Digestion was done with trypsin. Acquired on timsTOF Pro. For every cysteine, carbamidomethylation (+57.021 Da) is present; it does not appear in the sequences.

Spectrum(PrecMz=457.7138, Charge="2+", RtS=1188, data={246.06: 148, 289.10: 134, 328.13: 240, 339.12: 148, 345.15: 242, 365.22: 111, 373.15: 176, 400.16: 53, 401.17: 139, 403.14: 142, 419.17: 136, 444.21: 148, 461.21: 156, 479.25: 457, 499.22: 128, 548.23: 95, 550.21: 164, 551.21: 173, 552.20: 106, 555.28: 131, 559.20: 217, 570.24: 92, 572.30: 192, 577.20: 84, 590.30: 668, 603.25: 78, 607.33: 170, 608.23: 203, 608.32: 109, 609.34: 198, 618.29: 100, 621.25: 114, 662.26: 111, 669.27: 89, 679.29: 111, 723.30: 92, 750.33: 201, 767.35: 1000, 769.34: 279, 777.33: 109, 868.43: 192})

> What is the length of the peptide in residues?
Length: 7 residues.

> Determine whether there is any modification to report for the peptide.
No, nothing to report.

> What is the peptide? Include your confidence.
1) FCQNFAK (98%)

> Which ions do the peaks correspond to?
m/z 365.22: y3
m/z 479.25: y4
m/z 550.21: b4
m/z 590.30: y5-17
m/z 607.33: y5
m/z 750.33: y6-17
m/z 767.35: y6

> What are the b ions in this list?
b4.

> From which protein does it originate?
Nucleoid-associated protein (SAMN05444388_102499, A0A1M5JEX9), residues 216 to 222; the same sequence is also encoded elsewhere (other genes: 1).

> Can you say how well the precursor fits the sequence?
Theoretical m/z = 457.7131, thus error = +1.6 ppm.